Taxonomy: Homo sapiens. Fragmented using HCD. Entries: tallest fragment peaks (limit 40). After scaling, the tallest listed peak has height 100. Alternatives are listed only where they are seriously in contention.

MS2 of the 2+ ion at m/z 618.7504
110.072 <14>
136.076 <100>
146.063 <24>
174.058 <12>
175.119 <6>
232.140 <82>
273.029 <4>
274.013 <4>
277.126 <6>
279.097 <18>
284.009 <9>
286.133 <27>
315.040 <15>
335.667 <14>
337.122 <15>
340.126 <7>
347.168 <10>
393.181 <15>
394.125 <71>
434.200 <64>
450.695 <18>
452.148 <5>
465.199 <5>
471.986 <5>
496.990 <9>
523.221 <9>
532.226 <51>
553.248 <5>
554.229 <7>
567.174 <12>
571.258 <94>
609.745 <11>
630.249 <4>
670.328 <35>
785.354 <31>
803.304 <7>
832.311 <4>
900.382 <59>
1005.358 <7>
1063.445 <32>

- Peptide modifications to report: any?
  Yes. Reportable: acetylation on the N-terminus.

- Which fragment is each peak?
  110.07 [immonium H], 136.08 [immonium Y], 146.06 [a1], 174.06 [b1], 175.12 [y1], 232.14 [y2], 277.13 [y5-18^2+], 279.10 [int. YD], 286.13 [y5^2+], 335.67 [y6^2+], 337.12 [b2], 340.13 [int. HSD], 347.17 [y3], 393.18 [y7^2+], 394.13 [int. YDD], 434.20 [y4], 450.70 [y8^2+], 452.15 [b3], 523.22 [y9-18^2+], 532.23 [y9^2+], 553.25 [y5-18], 554.23 [y5-17], 567.17 [b4], 571.26 [y5], 609.75 [p-18^2+], 670.33 [y6], 785.35 [y7], 803.30 [b6], 900.38 [y8], 1005.36 [b8], 1063.45 [y9]

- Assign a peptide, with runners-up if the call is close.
  #1 (ac)-MYDDVHSDGR, probability 0.99

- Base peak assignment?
  The annotation at m/z 136.076 is immonium Y, which stands for the immonium ion of tyrosine.